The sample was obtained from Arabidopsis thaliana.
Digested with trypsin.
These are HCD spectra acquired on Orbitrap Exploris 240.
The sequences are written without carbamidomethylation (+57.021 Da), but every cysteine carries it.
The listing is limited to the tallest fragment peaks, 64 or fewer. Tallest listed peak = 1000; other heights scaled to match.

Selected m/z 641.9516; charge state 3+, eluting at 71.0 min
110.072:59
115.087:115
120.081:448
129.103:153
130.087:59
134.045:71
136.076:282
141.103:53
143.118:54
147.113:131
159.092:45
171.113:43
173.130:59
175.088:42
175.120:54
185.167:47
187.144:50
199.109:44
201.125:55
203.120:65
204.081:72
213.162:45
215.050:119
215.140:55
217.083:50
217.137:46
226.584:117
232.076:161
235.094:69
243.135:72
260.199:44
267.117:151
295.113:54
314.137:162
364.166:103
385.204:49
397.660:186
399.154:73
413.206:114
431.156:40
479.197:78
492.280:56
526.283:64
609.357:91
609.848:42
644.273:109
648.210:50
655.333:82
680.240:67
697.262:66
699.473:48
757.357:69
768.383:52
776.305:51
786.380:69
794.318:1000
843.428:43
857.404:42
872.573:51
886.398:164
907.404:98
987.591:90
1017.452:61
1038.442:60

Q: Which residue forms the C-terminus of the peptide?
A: K = lysine.

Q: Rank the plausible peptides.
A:
* ACPTDVLEMIPW[+31.9898]DGCK (0.90)

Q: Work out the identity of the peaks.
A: 794.318 -> y6 | 397.660 -> y6²⁺ | 886.398 -> b8 | 314.137 -> int. PTD | 232.076 -> b2 | 129.103 -> y1-H2O | 147.113 -> y1 | 413.206 -> int. PTDV | 644.273 -> b6 | 364.166 -> y3 | 907.404 -> y7 | 655.333 -> int. PTDVLE | 479.197 -> y4 | 204.081 -> a2 | 243.135 -> int. LE | 757.357 -> b7 | 680.240 -> y5-NH3 | 697.262 -> y5 | 1017.452 -> b9 | 1038.442 -> y8 | 130.087 -> y1-NH3 | 215.140 -> int. LE-CO | 776.305 -> y6-H2O | 648.210 -> int. PW[+31.9898]DGC | 217.083 -> int. TD | 185.167 -> int. VL-CO | 213.162 -> int. VL | 159.092 -> immonium W | 199.109 -> int. PT | 171.113 -> int. PT-CO | 431.156 -> int. PW[+31.9898]D

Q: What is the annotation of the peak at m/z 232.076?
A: Ion: b2. m/z: 232.076. Corresponds to the first 2 residues (AC), charge 1+.